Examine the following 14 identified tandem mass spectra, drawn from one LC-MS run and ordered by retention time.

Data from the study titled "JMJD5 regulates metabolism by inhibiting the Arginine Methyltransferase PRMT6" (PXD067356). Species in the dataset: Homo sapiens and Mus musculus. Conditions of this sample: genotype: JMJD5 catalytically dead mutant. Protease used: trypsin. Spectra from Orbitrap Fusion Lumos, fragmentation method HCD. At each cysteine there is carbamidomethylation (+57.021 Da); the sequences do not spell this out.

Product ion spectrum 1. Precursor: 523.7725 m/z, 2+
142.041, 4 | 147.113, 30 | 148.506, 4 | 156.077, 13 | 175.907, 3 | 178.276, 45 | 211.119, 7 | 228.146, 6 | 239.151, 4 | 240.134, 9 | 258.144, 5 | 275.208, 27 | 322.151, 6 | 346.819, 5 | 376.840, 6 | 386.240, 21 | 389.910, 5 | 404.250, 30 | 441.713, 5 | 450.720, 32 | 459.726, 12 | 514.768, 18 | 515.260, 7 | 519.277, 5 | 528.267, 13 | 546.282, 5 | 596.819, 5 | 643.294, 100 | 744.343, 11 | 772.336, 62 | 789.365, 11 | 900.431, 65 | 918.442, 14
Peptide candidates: {"ARYHDEKK": "confident"}
Monoisotopic mass: 1045.5305 Da
Explained intensity: 77%
Bond coverage: 5 of 7
Neutral mass: 1045.530 Da
Residues the ladder does not order: A1-R2, Y3-H4
Interpreted peaks: y1+ at 147.113, y2+ at 275.208, y3+ at 404.250, y4+ at 519.277, b2+ at 228.146, b4+ at 528.267, b5+ at 643.294, b5++ at 322.151, b6+ at 772.336, b7+ at 900.431, b7++ at 450.720, y3-H2O+ at 386.240, b2-NH3+ at 211.119, b7-H2O++ at 441.713, a6+ at 744.343, prec-H2O++ at 514.768, prec-NH3++ at 515.260, internal-EK-H2O at 240.134, internal-EK at 258.144

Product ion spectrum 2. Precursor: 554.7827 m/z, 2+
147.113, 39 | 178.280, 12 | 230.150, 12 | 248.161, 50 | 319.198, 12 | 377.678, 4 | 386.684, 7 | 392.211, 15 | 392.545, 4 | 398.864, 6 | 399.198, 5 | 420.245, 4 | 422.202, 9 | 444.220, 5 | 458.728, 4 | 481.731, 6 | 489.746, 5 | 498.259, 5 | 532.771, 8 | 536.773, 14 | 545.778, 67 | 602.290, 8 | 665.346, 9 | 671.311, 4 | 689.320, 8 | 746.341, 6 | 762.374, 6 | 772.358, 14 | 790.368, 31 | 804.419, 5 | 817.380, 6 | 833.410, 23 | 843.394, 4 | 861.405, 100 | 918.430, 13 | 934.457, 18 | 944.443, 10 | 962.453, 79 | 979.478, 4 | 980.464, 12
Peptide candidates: {"(+42.01)-ASSRASSTATK": "confident"}
Monoisotopic mass: 1107.5520 Da
Explained intensity: 83%
Bond coverage: 7 of 10
Protein's organism: Homo sapiens
Neutral mass: 1107.551 Da
Residues the ladder does not order: S2-R4, A5-S6
Interpreted peaks: y1+ at 147.113, y2+ at 248.161, y3+ at 319.198, y4+ at 420.245, y7+ at 665.346, y10++ at 498.259, b4+ at 444.220, b6+ at 602.290, b7+ at 689.320, b8+ at 790.368, b9+ at 861.405, b10+ at 962.453, b10++ at 481.731, y2-H2O+ at 230.150, y8-NH3+ at 804.419, y10-NH3++ at 489.746, b7-H2O+ at 671.311, b8-H2O+ at 772.358, b8-H2O++ at 386.684, b9-H2O+ at 843.394, b9-H2O++ at 422.202, b10-H2O+ at 944.443, a8+ at 762.374, a9+ at 833.410, a10+ at 934.457, prec-H2O++ at 545.778

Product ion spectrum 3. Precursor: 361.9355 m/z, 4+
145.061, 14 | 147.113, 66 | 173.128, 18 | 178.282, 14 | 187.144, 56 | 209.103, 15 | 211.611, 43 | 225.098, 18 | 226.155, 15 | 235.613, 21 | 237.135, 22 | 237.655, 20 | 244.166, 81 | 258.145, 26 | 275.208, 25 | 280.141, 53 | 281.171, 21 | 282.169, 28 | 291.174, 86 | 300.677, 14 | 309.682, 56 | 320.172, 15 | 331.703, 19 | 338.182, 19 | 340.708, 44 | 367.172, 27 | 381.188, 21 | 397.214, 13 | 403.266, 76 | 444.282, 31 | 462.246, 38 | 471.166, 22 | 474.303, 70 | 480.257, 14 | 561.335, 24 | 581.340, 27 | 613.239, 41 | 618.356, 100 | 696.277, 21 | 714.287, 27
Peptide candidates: {"AAHSMDTLGSAGAKK": "confident"}
Monoisotopic mass: 1443.7140 Da
Explained intensity: 54%
Bond coverage: 10 of 14
Protein's organism: Homo sapiens
Neutral mass: 1443.713 Da
Residues the ladder does not order: A1-H3, M5-D6, G12-A13
Interpreted peaks: y1+ at 147.113, y2+ at 275.208, y4+ at 403.266, y5+ at 474.303, y5++ at 237.655, y6+ at 561.335, y6++ at 281.171, y7+ at 618.356, y7++ at 309.682, b3+ at 280.141, b4+ at 367.172, b6+ at 613.239, b7+ at 714.287, y7-H2O++ at 300.677, b7-H2O+ at 696.277, internal-GS at 145.061, internal-AH at 209.103, internal-HS at 225.098, internal-LGS at 258.145, internal-HSMD at 471.166

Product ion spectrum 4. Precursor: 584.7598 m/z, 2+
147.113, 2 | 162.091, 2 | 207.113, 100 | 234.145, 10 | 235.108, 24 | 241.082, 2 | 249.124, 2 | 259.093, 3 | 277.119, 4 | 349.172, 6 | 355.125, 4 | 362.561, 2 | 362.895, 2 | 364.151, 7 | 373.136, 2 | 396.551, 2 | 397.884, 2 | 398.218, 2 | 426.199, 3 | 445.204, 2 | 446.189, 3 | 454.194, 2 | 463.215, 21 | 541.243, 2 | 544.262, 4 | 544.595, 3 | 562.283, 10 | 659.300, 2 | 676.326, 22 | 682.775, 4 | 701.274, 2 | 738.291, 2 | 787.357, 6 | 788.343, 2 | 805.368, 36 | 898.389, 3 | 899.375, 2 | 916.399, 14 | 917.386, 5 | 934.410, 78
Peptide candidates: {"SFEENVNDSK": "confident"}
Monoisotopic mass: 1167.5044 Da
Explained intensity: 91%
Bond coverage: 9 of 9
Protein's organism: Homo sapiens
Neutral mass: 1167.505 Da
Residues the ladder does not order: none
Interpreted peaks: y1+ at 147.113, y2+ at 234.145, y3+ at 349.172, y4+ at 463.215, y5+ at 562.283, y6+ at 676.326, y7+ at 805.368, y8+ at 934.410, y9++ at 541.243, b2+ at 235.108, b3+ at 364.151, y4-H2O+ at 445.204, y4-NH3+ at 446.189, y6-NH3+ at 659.300, y7-H2O+ at 787.357, y7-NH3+ at 788.343, y8-H2O+ at 916.399, y8-NH3+ at 917.386, a2+ at 207.113, internal-EE-H2O at 241.082, internal-FE-CO at 249.124, internal-EE at 259.093, internal-FE at 277.119, internal-EEN-H2O at 355.125, internal-EEN at 373.136

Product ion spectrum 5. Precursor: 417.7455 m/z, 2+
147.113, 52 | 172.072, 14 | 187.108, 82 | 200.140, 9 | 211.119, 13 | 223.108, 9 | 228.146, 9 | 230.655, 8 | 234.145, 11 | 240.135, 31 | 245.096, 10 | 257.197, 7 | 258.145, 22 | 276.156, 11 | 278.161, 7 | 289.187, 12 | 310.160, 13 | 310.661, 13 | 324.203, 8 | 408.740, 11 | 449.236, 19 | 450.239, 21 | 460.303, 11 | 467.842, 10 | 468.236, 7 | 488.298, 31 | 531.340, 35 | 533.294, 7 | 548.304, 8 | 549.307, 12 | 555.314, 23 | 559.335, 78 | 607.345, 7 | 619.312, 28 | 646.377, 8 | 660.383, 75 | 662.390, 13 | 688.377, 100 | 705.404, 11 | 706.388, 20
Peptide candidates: {"ARLFAEK": "fairly confident"}
Monoisotopic mass: 833.4759 Da
Explained intensity: 53%
Bond coverage: 4 of 6
Neutral mass: 833.476 Da
Residues the ladder does not order: A1-R2, L3-F4
Interpreted peaks: y1+ at 147.113, y2+ at 276.156, y5+ at 607.345, b2+ at 228.146, b4+ at 488.298, b5+ at 559.335, b6+ at 688.377, y2-H2O+ at 258.145, b2-NH3+ at 211.119, b3-NH3+ at 324.203, a4+ at 460.303, a5+ at 531.340, a6+ at 660.383, prec-H2O++ at 408.740

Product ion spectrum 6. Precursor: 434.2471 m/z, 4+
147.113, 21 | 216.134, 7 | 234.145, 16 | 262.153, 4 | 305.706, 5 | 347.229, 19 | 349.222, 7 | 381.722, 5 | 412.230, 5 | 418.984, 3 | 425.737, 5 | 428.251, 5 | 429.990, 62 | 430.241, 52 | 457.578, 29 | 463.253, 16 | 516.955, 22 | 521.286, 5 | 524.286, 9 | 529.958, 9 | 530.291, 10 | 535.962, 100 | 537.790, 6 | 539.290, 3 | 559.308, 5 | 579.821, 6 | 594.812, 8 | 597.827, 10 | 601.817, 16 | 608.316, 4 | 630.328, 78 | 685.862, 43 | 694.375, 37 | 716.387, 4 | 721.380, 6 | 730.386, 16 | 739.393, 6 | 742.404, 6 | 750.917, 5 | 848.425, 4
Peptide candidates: {"KGPTRPPRPSTPDLSK": "fairly confident"}
Monoisotopic mass: 1732.9584 Da
Explained intensity: 68%
Bond coverage: 7 of 15
Protein's organism: Homo sapiens
Neutral mass: 1732.959 Da
Residues the ladder does not order: P3-R5, P6-T11, P12-D13
Interpreted peaks: y1+ at 147.113, y2+ at 234.145, y3+ at 347.229, y5+ at 559.308, y11++ at 597.827, y14+++ at 516.955, y15+++ at 535.962, b13++ at 694.375, b13+++ at 463.253, b14++ at 750.917, b15+++ at 529.958, y2-H2O+ at 216.134, b5-NH3++ at 262.153, b11-NH3++ at 579.821, b13-NH3++ at 685.862, b14-NH3++ at 742.404, prec-NH3++++ at 429.990, internal-GPTR at 412.230, internal-PRPST at 539.290, prec-NH3++++ M+1 at 430.241, b15+++ M+1 at 530.291

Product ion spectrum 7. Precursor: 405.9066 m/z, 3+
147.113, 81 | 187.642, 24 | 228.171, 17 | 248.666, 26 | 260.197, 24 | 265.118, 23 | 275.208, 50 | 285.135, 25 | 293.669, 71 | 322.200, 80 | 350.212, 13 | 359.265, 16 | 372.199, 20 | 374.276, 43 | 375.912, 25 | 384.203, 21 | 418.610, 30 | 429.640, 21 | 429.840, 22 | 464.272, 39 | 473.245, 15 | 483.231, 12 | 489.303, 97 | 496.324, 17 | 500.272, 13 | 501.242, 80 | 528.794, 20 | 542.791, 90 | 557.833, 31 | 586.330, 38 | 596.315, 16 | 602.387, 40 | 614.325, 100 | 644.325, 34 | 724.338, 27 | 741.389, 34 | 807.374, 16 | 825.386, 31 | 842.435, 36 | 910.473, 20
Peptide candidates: {"TNRELLDVKK": "confident"}
Monoisotopic mass: 1214.6983 Da
Explained intensity: 49%
Bond coverage: 8 of 9
Protein's organism: Homo sapiens
Neutral mass: 1214.698 Da
Residues the ladder does not order: N2-R3
Interpreted peaks: y1+ at 147.113, y2+ at 275.208, y3+ at 374.276, y3++ at 187.642, y4+ at 489.303, y5+ at 602.387, y9++ at 557.833, b3+ at 372.199, b4+ at 501.242, b5+ at 614.325, b7+ at 842.435, b4-H2O+ at 483.231, b5-H2O+ at 596.315, a4+ at 473.245, a5+ at 586.330, internal-VK at 228.171

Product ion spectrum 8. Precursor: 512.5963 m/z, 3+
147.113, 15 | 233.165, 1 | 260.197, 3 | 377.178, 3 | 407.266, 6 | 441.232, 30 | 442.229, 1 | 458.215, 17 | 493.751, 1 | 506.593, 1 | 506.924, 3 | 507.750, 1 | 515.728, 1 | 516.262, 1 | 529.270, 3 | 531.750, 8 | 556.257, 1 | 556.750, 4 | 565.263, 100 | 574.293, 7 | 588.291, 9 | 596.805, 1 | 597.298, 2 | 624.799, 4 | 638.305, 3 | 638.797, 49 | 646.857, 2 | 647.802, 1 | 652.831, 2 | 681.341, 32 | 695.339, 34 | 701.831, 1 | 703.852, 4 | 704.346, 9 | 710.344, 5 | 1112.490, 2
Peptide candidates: {"VDNRRQNMDFLK": "fairly confident"}
Monoisotopic mass: 1534.7674 Da
Explained intensity: 70%
Bond coverage: 6 of 11
Protein's organism: Homo sapiens
Neutral mass: 1534.767 Da
Residues the ladder does not order: V1-D2, N3-N7
Interpreted peaks: y1+ at 147.113, y2+ at 260.197, y3+ at 407.266, y10+++ at 441.232, b7++ at 442.229, b8++ at 507.750, b9++ at 565.263, b10++ at 638.797, b11++ at 695.339, y10-NH3++ at 652.831, y11-NH3++ at 710.344, b9-NH3+ at 1112.490, b9-H2O++ at 556.257, b9-NH3++ at 556.750, prec-H2O+++ at 506.593, prec-NH3+++ at 506.924

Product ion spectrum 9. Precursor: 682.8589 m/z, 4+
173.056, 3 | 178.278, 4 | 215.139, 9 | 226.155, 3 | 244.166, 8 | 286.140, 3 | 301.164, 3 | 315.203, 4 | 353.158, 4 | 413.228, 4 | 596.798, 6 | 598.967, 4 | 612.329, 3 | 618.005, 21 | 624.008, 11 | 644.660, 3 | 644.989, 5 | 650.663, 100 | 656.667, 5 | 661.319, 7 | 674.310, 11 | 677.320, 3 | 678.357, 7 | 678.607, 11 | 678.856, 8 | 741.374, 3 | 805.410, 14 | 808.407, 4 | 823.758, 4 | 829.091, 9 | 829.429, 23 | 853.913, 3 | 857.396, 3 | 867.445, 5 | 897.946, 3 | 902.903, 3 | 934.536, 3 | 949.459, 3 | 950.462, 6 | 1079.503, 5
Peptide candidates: {"ELPRPVLEGQQSERTPNNRPDAPK": "fairly confident"}
Monoisotopic mass: 2727.4052 Da
Explained intensity: 32%
Bond coverage: 6 of 23
Neutral mass: 2727.406 Da
Residues the ladder does not order: E1-L2, P3-E8, G9-Q10, S12-D21, P23-K24
Interpreted peaks: y2+ at 244.166, y3+ at 315.203, y13++ at 741.374, y14++ at 805.410, y16++ at 897.946, y16+++ at 598.967, y22+++ at 829.429, b8+ at 934.536, b22+++ at 829.091, y2-H2O+ at 226.155, a2+ at 215.139, prec-H2O++++ at 678.357, prec-NH3++++ at 678.607, prec-NH3++++ M+1 at 678.856

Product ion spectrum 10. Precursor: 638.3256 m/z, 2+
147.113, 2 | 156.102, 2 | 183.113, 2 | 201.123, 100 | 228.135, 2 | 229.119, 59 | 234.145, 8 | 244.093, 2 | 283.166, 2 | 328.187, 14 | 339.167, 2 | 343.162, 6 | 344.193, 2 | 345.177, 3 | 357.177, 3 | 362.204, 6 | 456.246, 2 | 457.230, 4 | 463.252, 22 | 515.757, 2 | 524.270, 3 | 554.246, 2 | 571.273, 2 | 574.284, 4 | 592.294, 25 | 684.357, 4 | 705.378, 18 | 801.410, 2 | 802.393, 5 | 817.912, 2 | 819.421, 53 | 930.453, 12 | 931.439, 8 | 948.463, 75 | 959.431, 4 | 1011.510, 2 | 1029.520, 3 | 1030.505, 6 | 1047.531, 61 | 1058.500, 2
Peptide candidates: {"DIVENLETQSK": "confident"}
Monoisotopic mass: 1274.6354 Da
Explained intensity: 97%
Bond coverage: 9 of 10
Protein's organism: Homo sapiens
Neutral mass: 1274.637 Da
Residues the ladder does not order: D1-I2
Interpreted peaks: y1+ at 147.113, y2+ at 234.145, y3+ at 362.204, y4+ at 463.252, y5+ at 592.294, y6+ at 705.378, y7+ at 819.421, y8+ at 948.463, y9+ at 1047.531, y9++ at 524.270, b2+ at 229.119, b3+ at 328.187, b4+ at 457.230, b5+ at 571.273, b6+ at 684.357, y3-H2O+ at 344.193, y3-NH3+ at 345.177, y5-H2O+ at 574.284, y7-H2O+ at 801.410, y7-NH3+ at 802.393, y8-H2O+ at 930.453, y8-NH3+ at 931.439, y9-H2O+ at 1029.520, y9-NH3+ at 1030.505, y9-NH3++ at 515.757, b5-NH3+ at 554.246, a2+ at 201.123, internal-NL at 228.135, internal-EN at 244.093, internal-ENL-H2O at 339.167, internal-VEN at 343.162, internal-ENL at 357.177, internal-IVEN at 456.246

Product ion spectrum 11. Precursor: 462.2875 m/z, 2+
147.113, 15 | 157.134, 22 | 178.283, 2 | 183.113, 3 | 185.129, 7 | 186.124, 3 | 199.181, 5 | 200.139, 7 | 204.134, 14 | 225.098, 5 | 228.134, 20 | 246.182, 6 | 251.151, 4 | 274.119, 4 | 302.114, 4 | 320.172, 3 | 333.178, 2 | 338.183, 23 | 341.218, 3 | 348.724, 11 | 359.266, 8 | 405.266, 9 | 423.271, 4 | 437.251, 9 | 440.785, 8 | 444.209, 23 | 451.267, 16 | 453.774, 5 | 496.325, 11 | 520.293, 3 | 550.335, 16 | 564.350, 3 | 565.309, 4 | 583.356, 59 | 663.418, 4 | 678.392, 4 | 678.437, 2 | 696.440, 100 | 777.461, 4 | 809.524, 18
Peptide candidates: {"AKDLHLVK": "fairly confident"}
Monoisotopic mass: 922.5600 Da
Explained intensity: 14%
Bond coverage: 5 of 7
Protein's organism: Mus musculus
Neutral mass: 922.560 Da
Residues the ladder does not order: A1-K2, D3-L4
Interpreted peaks: y1+ at 147.113, y2+ at 246.182, y3+ at 359.266, y4+ at 496.325, b2+ at 200.139, b5+ at 565.309, b6+ at 678.392, b7+ at 777.461, b2-NH3+ at 183.113, prec-NH3++ at 453.774

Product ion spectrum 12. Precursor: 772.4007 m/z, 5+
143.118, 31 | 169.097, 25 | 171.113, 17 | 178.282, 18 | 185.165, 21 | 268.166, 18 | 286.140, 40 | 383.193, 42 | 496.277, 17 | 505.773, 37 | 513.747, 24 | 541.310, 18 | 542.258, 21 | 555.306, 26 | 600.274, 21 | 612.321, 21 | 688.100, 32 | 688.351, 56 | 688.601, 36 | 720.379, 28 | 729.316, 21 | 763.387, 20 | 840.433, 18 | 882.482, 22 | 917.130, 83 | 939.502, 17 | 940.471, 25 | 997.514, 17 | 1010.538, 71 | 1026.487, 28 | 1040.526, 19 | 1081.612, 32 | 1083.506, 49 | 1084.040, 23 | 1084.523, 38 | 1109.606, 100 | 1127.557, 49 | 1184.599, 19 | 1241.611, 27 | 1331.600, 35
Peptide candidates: {"GLDLGGRGGVQVPAVDISSSLGGRAVEVQGPSLESGDHGK": "fairly confident"}
Monoisotopic mass: 3856.9668 Da
Explained intensity: 69%
Bond coverage: 14 of 39
Protein's organism: Homo sapiens
Neutral mass: 3856.967 Da
Residues the ladder does not order: G1-L2, L4-V10, P13-V15, D16-I17, S20-L21, G22-Q29, P31-L33, S35-K40
Interpreted peaks: y6+ at 600.274, y7+ at 729.316, y10+ at 1026.487, y10++ at 513.747, y11+ at 1083.506, y11++ at 542.258, y19++ at 940.471, y21++ at 1040.526, y22++ at 1084.040, y23++ at 1127.557, y25++ at 1241.611, y28+++ at 917.130, b2+ at 171.113, b3+ at 286.140, b10+ at 882.482, b11+ at 1010.538, b11++ at 505.773, b12+ at 1109.606, b12++ at 555.306, a2+ at 143.118, a12+ at 1081.612, internal-PA at 169.097, internal-VPA at 268.166, internal-PAVD at 383.193, internal-PAVDI at 496.277

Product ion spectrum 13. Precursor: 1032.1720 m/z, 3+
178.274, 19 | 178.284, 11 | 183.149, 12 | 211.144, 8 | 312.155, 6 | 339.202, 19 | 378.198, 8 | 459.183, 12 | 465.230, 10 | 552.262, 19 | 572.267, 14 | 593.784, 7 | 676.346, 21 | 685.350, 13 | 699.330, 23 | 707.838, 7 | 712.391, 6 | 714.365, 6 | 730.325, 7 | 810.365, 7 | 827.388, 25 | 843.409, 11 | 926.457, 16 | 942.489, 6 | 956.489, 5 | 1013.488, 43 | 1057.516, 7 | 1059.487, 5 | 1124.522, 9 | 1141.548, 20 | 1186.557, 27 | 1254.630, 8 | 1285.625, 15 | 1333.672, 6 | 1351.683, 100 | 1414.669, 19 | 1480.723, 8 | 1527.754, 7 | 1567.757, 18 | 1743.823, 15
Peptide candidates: {"DSQQILKEDEVELSEPLQSVQFSSSGSK": "confident"}
Monoisotopic mass: 3093.4990 Da
Explained intensity: 87%
Bond coverage: 20 of 27
Protein's organism: Homo sapiens
Neutral mass: 3093.494 Da
Residues the ladder does not order: D1-Q4, K7-E8, S25-K28
Interpreted peaks: y4+ at 378.198, y5+ at 465.230, y6+ at 552.262, y7+ at 699.330, y8+ at 827.388, y9+ at 926.457, y10+ at 1013.488, y11+ at 1141.548, y12+ at 1254.630, y13+ at 1351.683, y13++ at 676.346, y14+ at 1480.723, y15+ at 1567.757, b4+ at 459.183, b5+ at 572.267, b6+ at 685.350, b8+ at 942.489, b9+ at 1057.516, b10+ at 1186.557, b10++ at 593.784, b11+ at 1285.625, b12+ at 1414.669, b12++ at 707.838, b13+ at 1527.754, b15+ at 1743.823, y8-NH3+ at 810.365, y11-NH3+ at 1124.522, y13-H2O+ at 1333.672, internal-PL-CO at 183.149, internal-PL at 211.144, internal-PLQ at 339.202

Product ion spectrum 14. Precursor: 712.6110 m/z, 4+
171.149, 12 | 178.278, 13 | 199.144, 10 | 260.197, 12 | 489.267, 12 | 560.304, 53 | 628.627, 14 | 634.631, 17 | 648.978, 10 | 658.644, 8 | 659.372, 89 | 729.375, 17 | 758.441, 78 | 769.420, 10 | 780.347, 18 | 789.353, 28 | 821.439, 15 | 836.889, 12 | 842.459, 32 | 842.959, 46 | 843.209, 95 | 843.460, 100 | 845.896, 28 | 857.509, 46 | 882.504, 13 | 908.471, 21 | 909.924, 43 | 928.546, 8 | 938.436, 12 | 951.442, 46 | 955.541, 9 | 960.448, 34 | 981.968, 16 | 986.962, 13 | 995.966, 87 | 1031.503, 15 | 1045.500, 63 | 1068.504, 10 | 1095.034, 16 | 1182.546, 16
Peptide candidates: {"EETEEWRRFQADLQTAVVVANDIK": "fairly confident"}
Monoisotopic mass: 2846.4199 Da
Explained intensity: 59%
Bond coverage: 10 of 23
Neutral mass: 2846.415 Da
Residues the ladder does not order: E1-D12, N21-D22, I23-K24
Interpreted peaks: y2+ at 260.197, y4+ at 489.267, y5+ at 560.304, y6+ at 659.372, y7+ at 758.441, y8+ at 857.509, y9+ at 928.546, b12++ at 789.353, b13++ at 845.896, b14++ at 909.924, b15++ at 960.448, b16++ at 995.966, b17++ at 1045.500, b18++ at 1095.034, b12-H2O++ at 780.347, b13-H2O++ at 836.889, b15-H2O++ at 951.442, b16-H2O++ at 986.962, internal-VV-CO at 171.149, internal-VV at 199.144
Likely interfering peptide: MIHSLFLINCSGDIFLEK, charge 3, m/z 713.03; its peaks: b6+ at 729.375, y7+ at 821.439, b7+ at 842.459, y8+ at 908.471, b8+ at 955.541, y9+ at 1068.504, y10+ at 1182.546